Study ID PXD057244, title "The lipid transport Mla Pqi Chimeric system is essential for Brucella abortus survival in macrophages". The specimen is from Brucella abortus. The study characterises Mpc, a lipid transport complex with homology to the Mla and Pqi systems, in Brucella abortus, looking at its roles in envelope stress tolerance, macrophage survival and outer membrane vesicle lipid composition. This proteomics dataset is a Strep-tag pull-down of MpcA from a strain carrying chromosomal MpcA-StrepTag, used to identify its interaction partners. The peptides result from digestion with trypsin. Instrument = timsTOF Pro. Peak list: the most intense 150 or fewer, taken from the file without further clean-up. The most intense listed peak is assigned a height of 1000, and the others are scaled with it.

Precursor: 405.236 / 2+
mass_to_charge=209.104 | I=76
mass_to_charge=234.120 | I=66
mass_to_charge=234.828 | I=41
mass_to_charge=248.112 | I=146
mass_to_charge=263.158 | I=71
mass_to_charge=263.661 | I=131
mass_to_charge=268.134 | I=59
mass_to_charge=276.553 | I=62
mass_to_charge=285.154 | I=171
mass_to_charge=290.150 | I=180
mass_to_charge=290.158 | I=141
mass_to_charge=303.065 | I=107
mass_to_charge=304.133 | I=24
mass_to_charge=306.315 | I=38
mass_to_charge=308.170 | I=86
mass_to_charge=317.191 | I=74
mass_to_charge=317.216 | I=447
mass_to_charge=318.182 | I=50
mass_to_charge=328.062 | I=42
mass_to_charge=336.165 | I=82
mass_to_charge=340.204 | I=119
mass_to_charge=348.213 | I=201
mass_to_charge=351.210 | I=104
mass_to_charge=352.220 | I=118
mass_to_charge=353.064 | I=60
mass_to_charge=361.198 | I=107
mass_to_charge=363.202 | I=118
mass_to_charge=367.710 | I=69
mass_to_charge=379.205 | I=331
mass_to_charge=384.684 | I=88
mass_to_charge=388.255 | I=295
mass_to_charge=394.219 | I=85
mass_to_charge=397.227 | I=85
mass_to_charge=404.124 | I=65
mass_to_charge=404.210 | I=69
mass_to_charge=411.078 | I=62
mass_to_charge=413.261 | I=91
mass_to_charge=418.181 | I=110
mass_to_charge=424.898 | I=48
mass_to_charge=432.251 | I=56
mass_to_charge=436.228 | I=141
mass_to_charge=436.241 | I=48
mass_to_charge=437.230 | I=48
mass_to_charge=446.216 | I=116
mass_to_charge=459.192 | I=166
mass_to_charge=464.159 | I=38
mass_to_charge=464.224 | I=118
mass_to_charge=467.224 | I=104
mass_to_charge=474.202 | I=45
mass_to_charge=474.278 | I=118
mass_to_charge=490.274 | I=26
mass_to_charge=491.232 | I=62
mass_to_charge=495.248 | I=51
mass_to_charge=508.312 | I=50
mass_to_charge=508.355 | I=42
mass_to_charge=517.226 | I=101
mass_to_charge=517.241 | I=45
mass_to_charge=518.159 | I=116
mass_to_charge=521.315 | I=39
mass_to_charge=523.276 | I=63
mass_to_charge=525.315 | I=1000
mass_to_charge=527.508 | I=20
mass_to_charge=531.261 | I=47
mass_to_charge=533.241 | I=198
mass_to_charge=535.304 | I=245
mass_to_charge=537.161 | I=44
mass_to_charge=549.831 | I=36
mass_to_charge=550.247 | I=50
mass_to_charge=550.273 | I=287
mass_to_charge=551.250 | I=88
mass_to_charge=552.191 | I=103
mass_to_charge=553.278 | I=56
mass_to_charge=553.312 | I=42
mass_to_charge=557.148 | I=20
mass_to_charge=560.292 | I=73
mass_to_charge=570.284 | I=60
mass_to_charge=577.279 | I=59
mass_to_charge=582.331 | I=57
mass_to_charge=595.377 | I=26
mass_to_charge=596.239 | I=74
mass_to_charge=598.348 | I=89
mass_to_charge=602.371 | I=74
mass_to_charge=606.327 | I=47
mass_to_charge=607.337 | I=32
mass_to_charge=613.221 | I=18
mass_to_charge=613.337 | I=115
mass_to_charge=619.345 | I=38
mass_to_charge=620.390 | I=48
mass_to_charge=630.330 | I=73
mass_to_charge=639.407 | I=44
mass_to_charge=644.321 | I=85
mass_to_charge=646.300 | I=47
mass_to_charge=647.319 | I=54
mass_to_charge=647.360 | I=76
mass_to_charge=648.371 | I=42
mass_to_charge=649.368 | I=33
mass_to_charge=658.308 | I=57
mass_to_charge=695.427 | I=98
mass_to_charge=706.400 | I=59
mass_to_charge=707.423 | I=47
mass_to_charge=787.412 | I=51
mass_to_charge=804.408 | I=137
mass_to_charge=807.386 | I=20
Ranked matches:
- NGIHAGLK (0.98)
Modifications: none | Chemical formula: C35H60N12O10 | Theoretical neutral mass: 808.4555 Da | Bond coverage: 5 of 7 | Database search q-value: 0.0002 | Neutral mass: 808.457 Da
Fragment annotation:
263.158 → y_5^2+
268.134 → b_3-NH3
285.154 → b_3
308.170 → int(GIH)
317.216 → y_3
348.213 → y_7^2+
379.205 → int(GIHA)
388.255 → y_4
525.315 → y_5
533.241 → b_6-NH3
550.273 → b_6
695.427 → y_7